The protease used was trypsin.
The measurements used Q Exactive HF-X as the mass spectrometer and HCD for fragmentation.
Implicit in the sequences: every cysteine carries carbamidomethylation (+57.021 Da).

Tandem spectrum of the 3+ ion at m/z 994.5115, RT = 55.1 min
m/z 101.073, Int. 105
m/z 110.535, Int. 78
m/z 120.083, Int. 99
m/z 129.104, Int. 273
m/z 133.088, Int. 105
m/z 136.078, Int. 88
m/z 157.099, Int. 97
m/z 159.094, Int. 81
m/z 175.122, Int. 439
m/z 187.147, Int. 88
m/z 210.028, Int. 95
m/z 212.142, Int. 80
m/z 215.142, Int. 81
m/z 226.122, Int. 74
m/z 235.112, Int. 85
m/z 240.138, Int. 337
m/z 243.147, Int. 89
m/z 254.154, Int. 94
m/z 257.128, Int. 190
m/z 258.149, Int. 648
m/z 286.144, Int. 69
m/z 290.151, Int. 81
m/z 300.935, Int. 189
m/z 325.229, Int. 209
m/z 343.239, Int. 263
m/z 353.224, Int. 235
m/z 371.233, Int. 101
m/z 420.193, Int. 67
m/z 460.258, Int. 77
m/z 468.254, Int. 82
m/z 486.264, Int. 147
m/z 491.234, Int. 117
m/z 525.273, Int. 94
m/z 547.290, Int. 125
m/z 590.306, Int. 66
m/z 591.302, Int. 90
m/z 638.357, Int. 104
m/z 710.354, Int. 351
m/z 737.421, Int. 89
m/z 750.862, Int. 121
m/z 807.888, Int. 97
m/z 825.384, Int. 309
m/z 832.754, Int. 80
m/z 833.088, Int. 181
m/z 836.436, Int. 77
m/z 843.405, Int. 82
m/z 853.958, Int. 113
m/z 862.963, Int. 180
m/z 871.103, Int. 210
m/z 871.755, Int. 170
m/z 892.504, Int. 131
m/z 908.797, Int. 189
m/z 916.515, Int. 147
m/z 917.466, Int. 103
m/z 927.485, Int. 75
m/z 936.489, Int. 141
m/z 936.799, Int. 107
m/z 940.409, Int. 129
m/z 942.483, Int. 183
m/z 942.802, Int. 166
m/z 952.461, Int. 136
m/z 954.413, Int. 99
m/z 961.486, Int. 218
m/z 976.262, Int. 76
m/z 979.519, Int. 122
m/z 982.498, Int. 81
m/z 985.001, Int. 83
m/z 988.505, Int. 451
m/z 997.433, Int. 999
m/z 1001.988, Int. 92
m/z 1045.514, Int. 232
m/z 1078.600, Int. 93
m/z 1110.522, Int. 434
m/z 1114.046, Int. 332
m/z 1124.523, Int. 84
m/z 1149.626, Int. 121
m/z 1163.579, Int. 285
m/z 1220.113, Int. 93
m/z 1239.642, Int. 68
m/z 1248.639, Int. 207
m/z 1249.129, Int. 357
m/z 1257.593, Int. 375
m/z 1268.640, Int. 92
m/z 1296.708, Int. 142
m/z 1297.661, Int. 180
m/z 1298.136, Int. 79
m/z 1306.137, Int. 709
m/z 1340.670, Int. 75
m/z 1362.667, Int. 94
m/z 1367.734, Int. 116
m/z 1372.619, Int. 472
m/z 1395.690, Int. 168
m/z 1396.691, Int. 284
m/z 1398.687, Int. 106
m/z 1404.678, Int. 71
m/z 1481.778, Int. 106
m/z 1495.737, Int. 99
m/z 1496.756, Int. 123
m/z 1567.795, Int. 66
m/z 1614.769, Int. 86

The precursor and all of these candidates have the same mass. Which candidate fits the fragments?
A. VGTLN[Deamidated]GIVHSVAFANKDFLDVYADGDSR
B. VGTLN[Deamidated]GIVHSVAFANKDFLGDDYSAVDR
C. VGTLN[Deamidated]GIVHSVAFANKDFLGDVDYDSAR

Pick B, VGTLN[Deamidated]GIVHSVAFANKDFLGDDYSAVDR. How many b and y ions match? 30 for A, 36 for B and 32 for C.

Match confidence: 0.98
Explained peaks:
120.083,Imm-F
129.104,a2
136.078,Imm-Y
157.099,b2
175.122,y1
187.147,int TL-CO
215.142,int TL
240.138,b3-H2O
243.147,int NK
258.149,b3
286.144,int LN[Deamidated]G
290.151,y2
343.239,a4
353.224,b4-H2O
371.233,b4
460.258,y4
468.254,b5-H2O
486.264,b5
525.273,b6-H2O
547.290,y5
638.357,b7-H2O
710.354,y6
737.421,b8-H2O
750.862,y13^2+
807.888,y14^2+
825.384,y7
843.405,y15^2+
853.958,b17-H2O^2+
862.963,b17^2+
892.504,b9
908.797,y25^3+
927.485,b18-H2O^2+
936.489,b18^2+
940.409,y8
952.461,y17^2+
961.486,y27^3+
979.519,b10
988.505,precursor-H2O^3+
997.433,y9
1001.988,y18^2+
1045.514,y19^2+
1078.600,b11
1110.522,y10
1114.046,y20^2+
1149.626,b12
1163.579,y21^2+
1220.113,y22^2+
1239.642,y23-H2O^2+
1248.639,y23^2+
1257.593,y11
1296.708,b13
1306.137,y24^2+
1362.667,y25^2+
1367.734,b14
1372.619,y12
1395.690,b27-NH3^2+
1404.678,y26-NH3^2+
1481.778,b15
1614.769,y14